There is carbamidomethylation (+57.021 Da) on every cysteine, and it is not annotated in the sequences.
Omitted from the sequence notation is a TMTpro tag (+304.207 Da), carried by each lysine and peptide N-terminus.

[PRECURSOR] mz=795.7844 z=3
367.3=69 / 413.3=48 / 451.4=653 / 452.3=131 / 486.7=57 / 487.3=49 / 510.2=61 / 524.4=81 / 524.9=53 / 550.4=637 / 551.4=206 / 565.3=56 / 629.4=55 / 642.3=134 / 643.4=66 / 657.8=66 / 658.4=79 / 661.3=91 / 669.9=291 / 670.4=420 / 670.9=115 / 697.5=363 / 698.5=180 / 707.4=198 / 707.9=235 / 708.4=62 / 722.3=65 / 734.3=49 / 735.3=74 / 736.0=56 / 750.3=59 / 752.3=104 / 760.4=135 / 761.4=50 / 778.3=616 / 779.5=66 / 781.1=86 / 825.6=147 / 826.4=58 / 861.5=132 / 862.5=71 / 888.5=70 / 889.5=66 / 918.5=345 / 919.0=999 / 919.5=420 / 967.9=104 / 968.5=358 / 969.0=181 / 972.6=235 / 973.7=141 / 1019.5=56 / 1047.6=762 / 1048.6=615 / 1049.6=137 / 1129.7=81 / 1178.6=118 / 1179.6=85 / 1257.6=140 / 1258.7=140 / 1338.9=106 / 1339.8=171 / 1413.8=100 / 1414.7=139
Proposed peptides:
1) AWNQGWPIGVFQFVK	99%
Molecular formula: C104[13C]14H171N23[15N]4O25 | Matched intensity: 54% | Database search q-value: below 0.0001 | From protein: Cob(I)alamin adenosyltransferase (KY5_1770, A0A291Q5H5) | Residues: 46-60 | Taxon: Streptomyces formicae | Residues whose order the peaks leave open: A1-G5, P7-I8
Ion assignments: 1047.6 -> b6, 451.4 -> y1, 550.4 -> y2, 1048.6 -> b6 isotope, 697.5 -> y3, 968.5 -> b14++, 918.5 -> b13++, 669.9 -> y9++, 972.6 -> y5, 707.9 -> b10++, 551.4 -> y2 isotope, 698.5 -> y3 isotope, 825.6 -> y4, 973.7 -> y5 isotope, 1257.6 -> b8, 861.5 -> b5, 452.3 -> y1 isotope, 1338.9 -> y9, 1413.8 -> b10, 781.1 -> b11++, 524.4 -> b6++, 862.5 -> b5 isotope, 657.8 -> b9++, 826.4 -> y4 isotope, 486.7 -> y5++, 565.3 -> y7++, 629.4 -> b8++, 413.3 -> y4++

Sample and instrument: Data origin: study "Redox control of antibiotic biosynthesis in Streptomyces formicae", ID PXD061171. The sample derives from Streptomyces formicae. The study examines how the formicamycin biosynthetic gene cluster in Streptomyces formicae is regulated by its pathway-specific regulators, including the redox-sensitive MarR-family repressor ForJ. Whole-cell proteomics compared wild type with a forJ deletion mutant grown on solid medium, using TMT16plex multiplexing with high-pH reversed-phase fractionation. Sample conditions: material: whole-cell biomass; medium: SFM agar; time: 5 days growth. Enzyme used for proteolysis: trypsin. Data were collected with CID fragmentation on Orbitrap Eclipse. Fragment masses are of low resolution, good to about 0.5 m/z.